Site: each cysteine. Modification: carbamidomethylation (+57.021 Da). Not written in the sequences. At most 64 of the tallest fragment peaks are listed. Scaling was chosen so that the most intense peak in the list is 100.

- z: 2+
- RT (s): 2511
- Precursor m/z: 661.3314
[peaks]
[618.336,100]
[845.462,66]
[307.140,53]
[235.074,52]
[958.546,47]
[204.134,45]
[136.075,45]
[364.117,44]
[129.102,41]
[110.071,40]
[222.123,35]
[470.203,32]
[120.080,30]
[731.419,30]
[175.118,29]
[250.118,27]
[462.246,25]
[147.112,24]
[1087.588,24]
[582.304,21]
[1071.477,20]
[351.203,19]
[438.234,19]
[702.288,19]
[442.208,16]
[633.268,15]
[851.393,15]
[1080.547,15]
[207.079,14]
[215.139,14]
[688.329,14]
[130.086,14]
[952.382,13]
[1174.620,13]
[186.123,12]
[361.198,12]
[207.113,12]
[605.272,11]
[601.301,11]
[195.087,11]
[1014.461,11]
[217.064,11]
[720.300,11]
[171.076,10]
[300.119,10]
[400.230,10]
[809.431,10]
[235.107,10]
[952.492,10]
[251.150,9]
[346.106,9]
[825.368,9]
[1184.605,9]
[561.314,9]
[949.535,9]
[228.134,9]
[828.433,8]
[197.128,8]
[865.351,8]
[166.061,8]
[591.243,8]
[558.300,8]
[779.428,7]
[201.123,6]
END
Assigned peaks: 175.118 y1, 361.198 y2, 462.246 y3, 561.314 y4, 618.336 y5, 731.419 y6, 845.462 y7, 958.546 y8, 1087.588 y9, 1174.620 y10, 235.074 b2, 364.117 b3, 591.243 b5, 828.433 y7-NH3, 171.076 b2-CH4SO, 217.064 b2-H2O, 300.119 b3-CH4SO, 346.106 b3-H2O, 207.079 a2
Match: M[Oxidation]SELNIGVTWR
Probability: 99%
Modifications: oxidation on M1
Calculated mass: 1320.6496 Da
Explained intensity: 40%
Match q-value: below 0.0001
Measured neutral mass: 1320.648 Da
Residues the ladder does not order: none

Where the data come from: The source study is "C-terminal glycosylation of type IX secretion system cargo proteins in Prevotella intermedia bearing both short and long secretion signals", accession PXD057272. Species of origin: Prevotella intermedia ATCC 25611 = DSM 20706. Sample details: strain: ATCC 25611; medium: brain-heart infusion and tryptic soy broth with hemin, vitamin K and cysteine; time: 24 h growth. Protease used: trypsin. The mass spectrometer used for acquisition was Orbitrap Fusion Lumos.